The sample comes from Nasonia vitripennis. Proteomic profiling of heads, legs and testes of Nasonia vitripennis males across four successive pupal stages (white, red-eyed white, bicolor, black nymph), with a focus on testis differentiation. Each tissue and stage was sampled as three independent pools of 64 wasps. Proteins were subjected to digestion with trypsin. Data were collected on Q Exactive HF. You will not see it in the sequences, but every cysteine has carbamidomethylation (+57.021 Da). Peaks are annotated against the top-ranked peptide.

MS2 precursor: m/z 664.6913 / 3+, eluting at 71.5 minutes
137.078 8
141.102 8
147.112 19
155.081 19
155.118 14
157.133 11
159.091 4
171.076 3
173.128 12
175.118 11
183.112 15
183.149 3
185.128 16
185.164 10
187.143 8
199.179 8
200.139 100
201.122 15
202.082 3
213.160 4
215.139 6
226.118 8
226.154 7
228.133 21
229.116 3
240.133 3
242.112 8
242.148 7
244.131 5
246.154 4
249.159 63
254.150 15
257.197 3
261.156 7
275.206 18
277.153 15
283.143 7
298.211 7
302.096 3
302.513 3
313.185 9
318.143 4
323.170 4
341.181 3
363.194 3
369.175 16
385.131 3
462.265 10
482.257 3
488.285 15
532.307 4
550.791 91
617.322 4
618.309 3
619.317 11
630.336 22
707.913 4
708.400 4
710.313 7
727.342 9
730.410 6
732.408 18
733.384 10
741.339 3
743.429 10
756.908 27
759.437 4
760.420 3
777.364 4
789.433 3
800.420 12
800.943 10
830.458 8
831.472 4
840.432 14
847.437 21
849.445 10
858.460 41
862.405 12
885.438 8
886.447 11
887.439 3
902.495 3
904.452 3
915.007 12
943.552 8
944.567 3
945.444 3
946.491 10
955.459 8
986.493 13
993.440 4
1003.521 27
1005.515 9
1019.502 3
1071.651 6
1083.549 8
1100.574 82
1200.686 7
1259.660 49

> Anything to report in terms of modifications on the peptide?
No reportable modification.

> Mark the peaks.
147.112 = y1 +K, 275.206 = y2 +K, 532.307 = y5 +AAD, 759.437 = y7 +NI, 830.458 = y8 +A, 943.552 = y9 +L, 1071.651 = y10 +K, 1200.686 = y11 +E, 707.913 = y13²⁺ +TL, 743.429 = y14²⁺ +A, 800.943 = y15²⁺ +D, 858.460 = y16²⁺ +D, 915.007 = y17²⁺ +L, 277.153 = b2 +YL, 617.322 = b11²⁺, 257.197 = y2-H2O, 849.445 = y16-H2O²⁺, 249.159 = a2

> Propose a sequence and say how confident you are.
1. YLDDATLEKLANIAADKK (0.99)

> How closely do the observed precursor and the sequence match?
The theoretical m/z is 664.6931, which gives an error of -2.7 ppm.

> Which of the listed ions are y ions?
y1, y2, y5, y7, y8, y9, y10, y11, y13, y14, y15, y16 and y17.